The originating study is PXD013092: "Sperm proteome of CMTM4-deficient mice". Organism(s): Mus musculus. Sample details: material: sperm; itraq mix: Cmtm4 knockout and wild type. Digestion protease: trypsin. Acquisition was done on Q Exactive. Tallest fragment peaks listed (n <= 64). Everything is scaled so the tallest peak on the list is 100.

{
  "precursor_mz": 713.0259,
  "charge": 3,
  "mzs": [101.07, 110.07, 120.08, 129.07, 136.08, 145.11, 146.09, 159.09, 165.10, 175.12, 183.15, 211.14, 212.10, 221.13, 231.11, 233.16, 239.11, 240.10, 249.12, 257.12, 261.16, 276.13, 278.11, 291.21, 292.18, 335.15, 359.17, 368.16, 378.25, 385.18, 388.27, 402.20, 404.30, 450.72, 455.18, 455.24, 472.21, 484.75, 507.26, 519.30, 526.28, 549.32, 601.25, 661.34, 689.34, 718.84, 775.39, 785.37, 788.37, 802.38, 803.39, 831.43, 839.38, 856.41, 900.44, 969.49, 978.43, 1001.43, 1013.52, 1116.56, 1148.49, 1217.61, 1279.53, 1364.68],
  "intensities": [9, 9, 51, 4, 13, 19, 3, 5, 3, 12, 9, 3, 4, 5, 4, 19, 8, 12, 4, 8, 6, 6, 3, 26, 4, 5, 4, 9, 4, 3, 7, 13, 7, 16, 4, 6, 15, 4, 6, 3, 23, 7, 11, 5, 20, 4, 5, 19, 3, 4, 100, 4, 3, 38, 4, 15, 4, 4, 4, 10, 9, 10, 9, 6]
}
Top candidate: LFQQQQFTFIAALEHC(cam)R
Estimated probability: 99%
Modified residues: carbamidomethylation on C16
Intensity explained: 37%
Cleavages seen: 11 of 16
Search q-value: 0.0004
Protein's organism: Mus musculus
Precursor neutral mass: 2136.056 Da
Fragment ions: 175.12 [y1], 335.15 [y2], 472.21 [y3], 601.25 [y4], 785.37 [y6], 856.41 [y7], 969.49 [y8], 1116.56 [y9], 1217.61 [y10], 1364.68 [y11], 261.16 [b2], 455.18 [y3-NH3], 839.38 [y7-NH3], 802.38 [y13-NH3^2], 233.16 [a2], 385.18 [int. QQQ], 101.07 [immonium Q], 110.07 [immonium H], 120.08 [immonium F]